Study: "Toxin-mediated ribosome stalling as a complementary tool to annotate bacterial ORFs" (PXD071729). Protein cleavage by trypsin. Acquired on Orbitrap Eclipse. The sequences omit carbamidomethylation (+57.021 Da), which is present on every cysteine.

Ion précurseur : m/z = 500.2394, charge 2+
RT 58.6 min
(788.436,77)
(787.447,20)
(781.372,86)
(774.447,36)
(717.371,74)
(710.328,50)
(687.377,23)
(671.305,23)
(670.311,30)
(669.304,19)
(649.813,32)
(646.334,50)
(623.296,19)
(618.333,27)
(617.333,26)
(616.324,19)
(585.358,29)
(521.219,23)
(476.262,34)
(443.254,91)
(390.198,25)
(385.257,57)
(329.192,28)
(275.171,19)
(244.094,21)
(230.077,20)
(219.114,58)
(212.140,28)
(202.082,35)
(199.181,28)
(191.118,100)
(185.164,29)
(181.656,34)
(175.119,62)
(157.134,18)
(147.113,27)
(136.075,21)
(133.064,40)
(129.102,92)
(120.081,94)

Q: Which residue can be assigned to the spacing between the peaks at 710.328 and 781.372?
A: The residue matching the gap of 71.044 is alanine (A), residue mass 71.037.

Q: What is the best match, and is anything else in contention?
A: AFASM[Oxidation]FPGR
Reliability: 99%

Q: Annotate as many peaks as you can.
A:
ion	m/z
imm. F	120.08
y1	175.12
a2	191.12
b2	219.11
y3	329.19
y4	476.26
y5	623.30
y6-CH4SO	646.33
y6	710.33
y7-CH4SO	717.37
y7	781.37

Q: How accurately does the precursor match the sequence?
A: Using the theoretical m/z of 500.2395, one obtains an error of -0.1 ppm.

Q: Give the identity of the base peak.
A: At m/z 191.118 the ion is a2, which denotes the first 2 residues (AF), charge 1+, minus CO.